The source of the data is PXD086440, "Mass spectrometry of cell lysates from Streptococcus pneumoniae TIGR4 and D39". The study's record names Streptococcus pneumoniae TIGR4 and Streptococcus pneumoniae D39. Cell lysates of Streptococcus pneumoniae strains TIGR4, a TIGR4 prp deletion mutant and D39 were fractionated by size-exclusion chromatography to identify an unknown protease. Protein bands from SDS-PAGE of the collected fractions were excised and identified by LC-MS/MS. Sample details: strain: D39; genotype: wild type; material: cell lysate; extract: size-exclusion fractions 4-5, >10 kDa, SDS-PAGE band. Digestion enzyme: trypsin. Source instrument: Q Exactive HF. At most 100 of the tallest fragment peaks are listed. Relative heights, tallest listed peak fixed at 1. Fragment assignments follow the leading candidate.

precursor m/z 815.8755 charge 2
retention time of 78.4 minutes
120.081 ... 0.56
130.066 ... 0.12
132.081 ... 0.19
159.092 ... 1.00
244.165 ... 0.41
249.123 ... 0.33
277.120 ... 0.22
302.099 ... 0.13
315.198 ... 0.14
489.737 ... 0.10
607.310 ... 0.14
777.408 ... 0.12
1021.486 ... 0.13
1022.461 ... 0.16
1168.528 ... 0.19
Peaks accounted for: y2 +PK 244.165, y3 +A 315.198, y5 +YE 607.310, y7 +GL 777.408, y9 +DE 1021.486, b2 +FE 277.120, a2 249.123, int DEG 302.099, imm F 120.081, imm W 159.092
Sequence: FEWFDEGLYEAPK [very high, 99%]
Formula: C79H103N15O23; Error: +0.8 ppm; Explained intensity: 81%; Bond coverage: 6 of 12; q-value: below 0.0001